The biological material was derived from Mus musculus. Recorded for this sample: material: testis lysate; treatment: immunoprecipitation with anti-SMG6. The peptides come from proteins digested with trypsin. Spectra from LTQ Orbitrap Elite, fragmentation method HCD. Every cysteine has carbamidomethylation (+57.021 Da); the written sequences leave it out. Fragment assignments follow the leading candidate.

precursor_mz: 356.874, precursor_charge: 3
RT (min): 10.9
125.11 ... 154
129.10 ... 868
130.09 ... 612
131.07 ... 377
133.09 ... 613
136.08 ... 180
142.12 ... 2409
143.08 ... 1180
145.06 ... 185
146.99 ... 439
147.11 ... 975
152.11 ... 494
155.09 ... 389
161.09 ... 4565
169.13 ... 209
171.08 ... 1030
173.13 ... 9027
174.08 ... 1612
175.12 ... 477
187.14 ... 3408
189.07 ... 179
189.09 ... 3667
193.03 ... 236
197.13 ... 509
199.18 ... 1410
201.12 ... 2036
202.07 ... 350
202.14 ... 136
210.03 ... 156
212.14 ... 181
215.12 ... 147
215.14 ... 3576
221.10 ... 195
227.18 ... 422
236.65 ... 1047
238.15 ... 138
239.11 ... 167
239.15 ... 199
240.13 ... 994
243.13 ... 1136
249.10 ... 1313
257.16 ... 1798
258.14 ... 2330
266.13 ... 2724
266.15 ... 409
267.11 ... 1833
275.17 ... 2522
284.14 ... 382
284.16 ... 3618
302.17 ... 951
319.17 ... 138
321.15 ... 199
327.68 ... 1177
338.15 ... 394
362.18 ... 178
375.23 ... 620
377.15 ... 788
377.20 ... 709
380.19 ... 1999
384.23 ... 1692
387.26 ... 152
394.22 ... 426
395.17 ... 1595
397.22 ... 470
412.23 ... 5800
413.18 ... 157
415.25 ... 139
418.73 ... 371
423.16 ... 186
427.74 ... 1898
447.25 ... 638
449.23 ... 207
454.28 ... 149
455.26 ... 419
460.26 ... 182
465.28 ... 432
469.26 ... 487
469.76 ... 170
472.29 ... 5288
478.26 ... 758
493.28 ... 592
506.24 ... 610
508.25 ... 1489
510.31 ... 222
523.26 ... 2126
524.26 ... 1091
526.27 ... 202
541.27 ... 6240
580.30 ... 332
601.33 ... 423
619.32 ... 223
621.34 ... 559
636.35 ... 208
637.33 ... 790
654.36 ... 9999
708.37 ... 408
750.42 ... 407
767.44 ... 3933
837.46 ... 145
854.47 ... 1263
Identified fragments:
mz,ion
147.11,y1+
275.17,y2+
412.23,y3+
541.27,y4+
654.36,y5+
327.68,y5++
767.44,y6+
384.23,y6++
854.47,y7+
427.74,y7++
478.26,y8++
215.14,b2+
302.17,b3+
415.25,b4+
129.10,y1-H2O+
130.09,y1-NH3+
257.16,y2-H2O+
258.14,y2-NH3+
394.22,y3-H2O+
523.26,y4-H2O+
636.35,y5-H2O+
637.33,y5-NH3+
319.17,y5-NH3++
418.73,y7-H2O++
469.26,y8-H2O++
469.76,y8-NH3++
197.13,b2-H2O+
284.16,b3-H2O+
187.14,a2+
387.26,a4+
161.09,TS-CO internal
171.08,TS-H2O internal
173.13,SL-CO internal
189.09,TS internal
199.18,LI-CO internal
201.12,SL internal
227.18,LI internal
239.11,EH-CO internal
243.13,IE internal
249.10,EH-H2O internal
266.13,HQ internal
267.11,EH internal
362.18,IEH-H2O internal
380.19,IEH internal
395.17,EHQ internal
493.28,LIEH internal
508.25,IEHQ internal
Candidate peptides:
#1 ITSLIEHQK | near certain
Formula: C47H81N13O15; Calculated mass: 1067.5975 Da; Intensity explained: 76%; Bond coverage: 8 of 8; Protein: Zinc finger protein with KRAB and SCAN domains 3 (Zkscan3, Q91VW9); Precursor neutral mass: 1067.600 Da; Stretches of unproven order: none